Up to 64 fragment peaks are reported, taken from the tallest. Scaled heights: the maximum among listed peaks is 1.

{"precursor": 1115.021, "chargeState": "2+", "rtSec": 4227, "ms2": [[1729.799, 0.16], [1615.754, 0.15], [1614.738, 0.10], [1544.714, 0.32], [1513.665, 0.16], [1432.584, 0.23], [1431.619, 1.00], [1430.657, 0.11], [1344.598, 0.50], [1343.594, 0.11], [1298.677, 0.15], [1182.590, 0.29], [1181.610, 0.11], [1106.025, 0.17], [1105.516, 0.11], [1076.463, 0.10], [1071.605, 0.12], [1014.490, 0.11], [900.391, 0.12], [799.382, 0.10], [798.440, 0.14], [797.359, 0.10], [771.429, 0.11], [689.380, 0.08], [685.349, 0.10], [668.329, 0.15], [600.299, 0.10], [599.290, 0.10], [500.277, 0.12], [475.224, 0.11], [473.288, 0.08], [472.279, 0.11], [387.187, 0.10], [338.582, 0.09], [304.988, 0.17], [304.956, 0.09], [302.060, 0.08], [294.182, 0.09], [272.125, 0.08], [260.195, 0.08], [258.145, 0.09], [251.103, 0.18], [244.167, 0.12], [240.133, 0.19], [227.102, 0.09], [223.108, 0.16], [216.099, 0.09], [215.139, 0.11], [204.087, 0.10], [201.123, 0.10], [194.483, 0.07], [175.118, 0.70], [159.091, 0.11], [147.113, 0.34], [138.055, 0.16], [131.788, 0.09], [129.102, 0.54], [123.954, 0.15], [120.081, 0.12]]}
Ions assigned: 175.118 is y1 | 599.290 is y4 | 799.382 is y6 | 1344.598 is y11 | 1431.619 is y12 | 1544.714 is y13 | 1615.754 is y14 | 1729.799 is y15 | 258.145 is b2 | 387.187 is b3 | 500.277 is b4 | 685.349 is b6 | 798.440 is b7 | 1430.657 is b13 | 240.133 is b2-H2O | 668.329 is b6-NH3 | 472.279 is a4 | 1106.025 is parent-H2O++ | 201.123 is internal IS | 120.081 is imm(F)
Best hit: KEELNAISGPN(deam)EFAEFYNR (0.50); else KEELNAISGPNEFAEFYN(deam)R (0.30)
The site of the modification is ambiguous.

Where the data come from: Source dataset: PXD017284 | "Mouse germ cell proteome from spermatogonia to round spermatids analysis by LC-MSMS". The sample derives from Mus musculus. The peptides result from digestion with trypsin. The measurements used Q Exactive HF as the mass spectrometer and HCD for fragmentation.